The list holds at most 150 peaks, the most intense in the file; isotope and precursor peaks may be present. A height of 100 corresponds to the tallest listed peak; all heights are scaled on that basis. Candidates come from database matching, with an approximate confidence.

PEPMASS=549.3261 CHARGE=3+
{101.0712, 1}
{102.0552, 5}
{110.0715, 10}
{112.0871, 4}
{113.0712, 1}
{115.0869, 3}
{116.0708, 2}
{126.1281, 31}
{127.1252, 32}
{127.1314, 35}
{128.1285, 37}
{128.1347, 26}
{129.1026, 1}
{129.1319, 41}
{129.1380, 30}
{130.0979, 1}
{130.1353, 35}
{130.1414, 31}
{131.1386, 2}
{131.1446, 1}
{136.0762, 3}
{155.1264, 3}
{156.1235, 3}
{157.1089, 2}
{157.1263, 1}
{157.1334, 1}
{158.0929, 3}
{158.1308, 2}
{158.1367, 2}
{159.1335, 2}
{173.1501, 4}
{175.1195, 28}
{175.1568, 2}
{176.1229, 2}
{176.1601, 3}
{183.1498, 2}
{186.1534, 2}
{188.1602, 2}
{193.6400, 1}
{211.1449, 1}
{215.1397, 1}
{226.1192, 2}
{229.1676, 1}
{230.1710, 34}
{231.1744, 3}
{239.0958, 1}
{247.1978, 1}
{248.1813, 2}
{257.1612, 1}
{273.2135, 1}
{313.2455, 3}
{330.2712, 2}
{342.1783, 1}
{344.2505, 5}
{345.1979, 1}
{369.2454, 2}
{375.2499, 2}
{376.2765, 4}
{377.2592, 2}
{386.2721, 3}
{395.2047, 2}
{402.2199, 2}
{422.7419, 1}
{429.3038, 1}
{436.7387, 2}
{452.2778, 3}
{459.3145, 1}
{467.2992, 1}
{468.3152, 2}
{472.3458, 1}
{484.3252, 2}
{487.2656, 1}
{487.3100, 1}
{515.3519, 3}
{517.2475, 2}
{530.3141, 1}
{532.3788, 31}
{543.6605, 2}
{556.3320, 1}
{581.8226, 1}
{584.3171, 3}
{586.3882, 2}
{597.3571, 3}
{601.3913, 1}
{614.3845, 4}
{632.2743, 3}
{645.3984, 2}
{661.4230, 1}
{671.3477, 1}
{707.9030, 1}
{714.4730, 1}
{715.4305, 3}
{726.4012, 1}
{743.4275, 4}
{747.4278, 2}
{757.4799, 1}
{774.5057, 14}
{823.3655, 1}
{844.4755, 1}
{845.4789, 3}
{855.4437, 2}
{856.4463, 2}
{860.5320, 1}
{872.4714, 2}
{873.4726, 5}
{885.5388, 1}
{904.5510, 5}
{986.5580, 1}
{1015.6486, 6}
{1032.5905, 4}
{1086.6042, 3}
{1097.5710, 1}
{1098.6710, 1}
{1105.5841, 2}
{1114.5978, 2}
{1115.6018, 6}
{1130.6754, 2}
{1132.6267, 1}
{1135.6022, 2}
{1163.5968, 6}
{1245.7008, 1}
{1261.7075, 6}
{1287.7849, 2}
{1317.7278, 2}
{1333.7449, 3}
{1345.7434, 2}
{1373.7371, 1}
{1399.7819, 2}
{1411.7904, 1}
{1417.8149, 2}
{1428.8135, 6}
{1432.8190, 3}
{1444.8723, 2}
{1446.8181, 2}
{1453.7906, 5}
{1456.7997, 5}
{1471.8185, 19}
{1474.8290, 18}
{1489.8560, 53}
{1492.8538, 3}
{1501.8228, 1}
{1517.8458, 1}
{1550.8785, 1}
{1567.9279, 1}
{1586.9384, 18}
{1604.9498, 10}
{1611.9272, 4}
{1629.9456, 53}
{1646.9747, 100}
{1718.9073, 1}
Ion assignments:
- 175.1195: y1
- 532.3788: y2
- 661.4230: y3
- 774.5057: y4
- 452.2778: y5++
- 1032.5905: y6
- 386.2721: b1
- 193.6400: b1++
- 614.3845: b3
- 743.4275: b4
- 872.4714: b5
- 436.7387: b5++
- 1114.5978: b7
- 157.1089: y1-H2O
- 158.0929: y1-NH3
- 515.3519: y2-NH3
- 757.4799: y4-NH3
- 885.5388: y5-H2O
- 468.3152: b2-NH3
- 597.3571: b3-NH3
- 726.4012: b4-NH3
- 855.4437: b5-NH3
- 1097.5710: b7-NH3
- 586.3882: a3
- 715.4305: a4
- 844.4755: a5
- 1086.6042: a7
- 102.0552: immonium E
- 112.0871: immonium R-NH3
- 230.1710: intact tag
- 126.1281: reporter ion
- 127.1252: reporter ion
- 127.1314: reporter ion
- 128.1285: reporter ion
- 128.1347: reporter ion
- 129.1319: reporter ion
- 129.1380: reporter ion
- 130.1353: reporter ion
- 130.1414: reporter ion
- 131.1386: reporter ion
- 131.1446: reporter ion
- 176.1229: y1 13C
- 231.1744: intact tag 13C
Proposed sequence: [TMT6plex]-RVEEELEK[TMT6plex]R (prob. 99%)
Chemical formula: C65[13C]8H126N18[15N]2O22
Share of listed intensity explained: 49%
Bond coverage: 7 of 8
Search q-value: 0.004
Taxon: Homo sapiens
Stretches of unproven order: V2-E3

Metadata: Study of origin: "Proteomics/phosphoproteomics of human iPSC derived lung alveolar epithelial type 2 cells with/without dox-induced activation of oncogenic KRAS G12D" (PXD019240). The sample is from Homo sapiens. The sample: strain: iPSC line with NKX2-1 GFP and SFTPC tdTomato reporters; material: iPSC-derived alveolar epithelial type 2 cells; genotype: doxycycline-inducible KRAS G12D in AAVS1; extract: whole proteome; tmt mix: doxycycline vs vehicle. The peptides come from proteins digested with trypsin. The instrument was Q Exactive HF-X. Peaks come from MaxQuant's processed lists, in which most multiply charged fragments are given as 1+.